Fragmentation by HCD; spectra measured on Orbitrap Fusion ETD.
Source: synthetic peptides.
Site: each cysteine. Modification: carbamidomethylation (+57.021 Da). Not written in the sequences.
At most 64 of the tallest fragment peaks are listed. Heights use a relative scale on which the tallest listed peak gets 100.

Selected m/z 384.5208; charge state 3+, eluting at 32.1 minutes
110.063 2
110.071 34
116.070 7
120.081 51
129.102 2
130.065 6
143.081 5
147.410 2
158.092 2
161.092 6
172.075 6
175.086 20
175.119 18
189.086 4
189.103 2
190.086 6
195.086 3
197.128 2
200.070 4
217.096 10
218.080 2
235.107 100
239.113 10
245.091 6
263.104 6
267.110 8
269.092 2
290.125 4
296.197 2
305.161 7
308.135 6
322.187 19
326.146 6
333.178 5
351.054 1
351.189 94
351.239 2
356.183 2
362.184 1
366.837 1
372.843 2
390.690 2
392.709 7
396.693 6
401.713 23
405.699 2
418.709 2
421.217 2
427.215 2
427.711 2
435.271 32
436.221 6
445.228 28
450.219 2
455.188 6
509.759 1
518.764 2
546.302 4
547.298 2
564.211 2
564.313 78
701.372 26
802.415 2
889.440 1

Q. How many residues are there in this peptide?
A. The peptide has 9 residues.

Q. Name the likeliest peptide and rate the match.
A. DFSTHEIFR
Probability correct: 0.99

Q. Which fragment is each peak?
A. H immonium at 110.071 | F immonium at 120.081 | y1-NH3 at 158.092 | ST-CO internal at 161.092 | y1 at 175.119 | ST internal at 189.086 | a2 at 235.107 | TH internal at 239.113 | b2-H2O at 245.091 | b2 at 263.104 | HE internal at 267.110 | y2-NH3 at 305.161 | STH-H2O internal at 308.135 | y2 at 322.187 | STH internal at 326.146 | y5^2+ at 351.189 | y6-H2O^2+ at 392.709 | y6^2+ at 401.713 | y3 at 435.271 | y7-H2O^2+ at 436.221 | y7^2+ at 445.228 | STHE internal at 455.188 | y8-H2O^2+ at 509.759 | y8^2+ at 518.764 | y4-H2O at 546.302 | y4-H2O isotope at 547.298 | y4 at 564.313 | y5 at 701.372 | y6 at 802.415

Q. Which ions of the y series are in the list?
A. y1, y2, y3, y4, y5, y6, y7 and y8.

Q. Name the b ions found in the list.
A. b2.